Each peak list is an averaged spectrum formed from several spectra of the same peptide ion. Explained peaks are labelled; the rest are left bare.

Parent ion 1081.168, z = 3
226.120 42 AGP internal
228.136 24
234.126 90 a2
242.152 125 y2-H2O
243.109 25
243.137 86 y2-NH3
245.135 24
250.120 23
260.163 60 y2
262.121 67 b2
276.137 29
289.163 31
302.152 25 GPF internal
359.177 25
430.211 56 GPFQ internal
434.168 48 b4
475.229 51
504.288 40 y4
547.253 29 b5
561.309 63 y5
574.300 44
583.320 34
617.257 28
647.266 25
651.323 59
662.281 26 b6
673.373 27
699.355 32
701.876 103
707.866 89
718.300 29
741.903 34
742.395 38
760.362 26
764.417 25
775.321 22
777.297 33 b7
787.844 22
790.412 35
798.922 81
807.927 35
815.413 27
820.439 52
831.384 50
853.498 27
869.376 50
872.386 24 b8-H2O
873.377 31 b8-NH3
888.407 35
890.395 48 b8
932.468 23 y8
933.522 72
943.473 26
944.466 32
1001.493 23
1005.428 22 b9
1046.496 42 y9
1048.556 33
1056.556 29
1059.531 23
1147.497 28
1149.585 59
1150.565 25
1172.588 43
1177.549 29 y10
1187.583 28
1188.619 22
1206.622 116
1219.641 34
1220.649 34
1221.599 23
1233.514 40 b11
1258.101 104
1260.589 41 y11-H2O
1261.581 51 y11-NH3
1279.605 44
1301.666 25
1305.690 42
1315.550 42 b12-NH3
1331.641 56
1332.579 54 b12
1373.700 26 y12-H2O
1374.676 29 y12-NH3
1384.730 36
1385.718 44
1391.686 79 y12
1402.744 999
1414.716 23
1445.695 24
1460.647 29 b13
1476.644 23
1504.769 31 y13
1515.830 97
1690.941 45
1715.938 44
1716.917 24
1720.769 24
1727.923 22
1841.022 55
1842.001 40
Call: NFGDLDDIDNNVQNYILTMNHYAGPFQL, secure
PTMs: none | Chemical formula: C144H209N37O47S | Intensity explained: 28% | Backbone bonds with an ion: 18 of 27 | Order taken from the database: N1-F2, G3-D4, N14-Y15, L17-T18, H21-A23, P25-F26, Q27-L28

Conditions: The biological material was derived from Escherichia coli. Fragmented using HCD.